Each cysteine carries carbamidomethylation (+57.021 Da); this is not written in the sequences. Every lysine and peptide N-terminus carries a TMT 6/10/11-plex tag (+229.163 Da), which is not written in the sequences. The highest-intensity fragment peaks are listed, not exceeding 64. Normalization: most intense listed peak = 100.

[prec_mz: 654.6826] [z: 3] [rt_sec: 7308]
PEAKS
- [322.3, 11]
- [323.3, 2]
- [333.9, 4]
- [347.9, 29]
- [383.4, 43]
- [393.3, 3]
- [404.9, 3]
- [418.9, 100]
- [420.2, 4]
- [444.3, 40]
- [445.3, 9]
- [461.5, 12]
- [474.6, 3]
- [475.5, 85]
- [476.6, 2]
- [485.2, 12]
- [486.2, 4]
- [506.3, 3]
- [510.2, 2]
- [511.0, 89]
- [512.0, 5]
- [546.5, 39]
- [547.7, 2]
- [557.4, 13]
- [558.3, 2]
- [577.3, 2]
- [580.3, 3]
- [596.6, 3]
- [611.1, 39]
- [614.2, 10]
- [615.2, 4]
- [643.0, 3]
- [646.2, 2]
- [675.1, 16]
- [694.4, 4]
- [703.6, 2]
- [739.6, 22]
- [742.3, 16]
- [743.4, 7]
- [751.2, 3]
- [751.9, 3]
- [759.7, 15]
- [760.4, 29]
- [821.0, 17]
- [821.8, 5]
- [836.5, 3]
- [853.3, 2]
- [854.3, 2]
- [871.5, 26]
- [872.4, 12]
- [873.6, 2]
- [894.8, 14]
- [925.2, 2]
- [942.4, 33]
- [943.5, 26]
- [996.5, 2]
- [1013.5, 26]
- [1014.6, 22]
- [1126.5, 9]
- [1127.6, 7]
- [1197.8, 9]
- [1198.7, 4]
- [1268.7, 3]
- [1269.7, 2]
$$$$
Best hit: VDIHAALAAEQEYFR
Match probability: 0.99
Next best: none found
Modified residues: only the fixed ones
Precursor error: +2.5 ppm
Backbone bonds with an ion: 13 of 14
From protein: dynamin GTPase (PAPYR_3413, A0ABQ8UNK2)
Protein positions: 309-323
Taxon: Paratrimastix pyriformis
Measured neutral mass: 1961.026 Da
Ion assignments: y2 322.3; b4²⁺ 347.9; b5²⁺ 383.4; b6²⁺ 418.9; b2 444.3; b2 M+1 445.3; b7²⁺ 475.5; y3 485.2; y3 M+1 486.2; b8²⁺ 511.0; b9²⁺ 546.5; b3 557.4; b3 M+1 558.3; b10²⁺ 611.1; y4 614.2; y4 M+1 615.2; b11²⁺ 675.1; b4 694.4; b12²⁺ 739.6; y5 742.3; y5 M+1 743.4; y13²⁺ 759.7; b13²⁺ 821.0; b6 836.5; y6-H2O 853.3; y6 871.5; y6 M+1 872.4; b14²⁺ 894.8; y7 942.4; y8-NH3 996.5; y8 1013.5; y9 1126.5; y9 M+1 1127.6; y11 1268.7; y11 M+1 1269.7

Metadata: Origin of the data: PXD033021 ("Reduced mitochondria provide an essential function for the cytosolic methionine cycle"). Sample organism: Paratrimastix pyriformis. Recorded for this sample: material: cells; tmt channels: differential centrifugation subcellular fractions (LOPIT). Enzyme used for proteolysis: trypsin. Spectra were acquired by CID fragmentation; the instrument was Orbitrap Fusion. Low-resolution MS/MS; allow 0.5 m/z on fragment masses.